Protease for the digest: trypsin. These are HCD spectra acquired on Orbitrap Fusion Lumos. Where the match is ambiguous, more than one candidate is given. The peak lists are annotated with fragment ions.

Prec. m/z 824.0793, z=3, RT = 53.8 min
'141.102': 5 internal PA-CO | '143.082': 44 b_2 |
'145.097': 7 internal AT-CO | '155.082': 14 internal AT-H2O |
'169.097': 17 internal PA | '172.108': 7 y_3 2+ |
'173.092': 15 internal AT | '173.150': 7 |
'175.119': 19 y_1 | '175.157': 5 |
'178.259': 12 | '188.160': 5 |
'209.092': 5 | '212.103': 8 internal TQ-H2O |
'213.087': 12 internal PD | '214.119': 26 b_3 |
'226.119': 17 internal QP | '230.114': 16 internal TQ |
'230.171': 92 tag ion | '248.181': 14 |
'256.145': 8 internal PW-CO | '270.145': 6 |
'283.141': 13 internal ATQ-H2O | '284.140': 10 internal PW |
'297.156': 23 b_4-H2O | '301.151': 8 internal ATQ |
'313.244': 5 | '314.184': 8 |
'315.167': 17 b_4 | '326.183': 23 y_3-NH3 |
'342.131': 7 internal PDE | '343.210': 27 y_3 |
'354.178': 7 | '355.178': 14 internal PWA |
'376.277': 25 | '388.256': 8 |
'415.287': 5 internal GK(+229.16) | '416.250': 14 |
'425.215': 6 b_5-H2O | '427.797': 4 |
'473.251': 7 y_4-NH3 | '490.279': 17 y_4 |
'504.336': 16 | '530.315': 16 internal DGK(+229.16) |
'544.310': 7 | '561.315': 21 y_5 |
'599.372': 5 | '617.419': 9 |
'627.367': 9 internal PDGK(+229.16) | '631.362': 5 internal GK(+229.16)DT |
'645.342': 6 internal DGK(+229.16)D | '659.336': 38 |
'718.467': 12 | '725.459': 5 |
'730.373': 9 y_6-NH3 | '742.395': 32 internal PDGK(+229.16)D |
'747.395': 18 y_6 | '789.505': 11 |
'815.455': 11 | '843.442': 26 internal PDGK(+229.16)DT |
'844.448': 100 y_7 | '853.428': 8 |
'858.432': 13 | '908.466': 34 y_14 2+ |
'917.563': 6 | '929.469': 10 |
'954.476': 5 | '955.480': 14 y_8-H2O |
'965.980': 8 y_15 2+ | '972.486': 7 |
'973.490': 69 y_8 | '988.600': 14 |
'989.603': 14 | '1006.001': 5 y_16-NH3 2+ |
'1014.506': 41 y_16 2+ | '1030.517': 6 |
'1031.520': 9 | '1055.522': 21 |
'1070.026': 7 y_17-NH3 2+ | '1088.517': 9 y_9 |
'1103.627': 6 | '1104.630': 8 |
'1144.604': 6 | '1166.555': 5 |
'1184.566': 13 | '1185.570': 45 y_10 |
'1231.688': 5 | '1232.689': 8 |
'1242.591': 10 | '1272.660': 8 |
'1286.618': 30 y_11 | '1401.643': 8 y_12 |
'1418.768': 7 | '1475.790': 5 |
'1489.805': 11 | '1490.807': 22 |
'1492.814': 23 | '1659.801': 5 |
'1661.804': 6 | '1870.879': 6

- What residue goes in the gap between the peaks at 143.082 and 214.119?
  The residue matching the gap of 71.037 is alanine (A), residue mass 71.037.

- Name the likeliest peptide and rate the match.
  AAATQPDGK(+229.16)DTPDEPWAFPAR
Est. probability: 0.99

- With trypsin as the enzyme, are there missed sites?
  Missed cleavage count: 1; located after K9.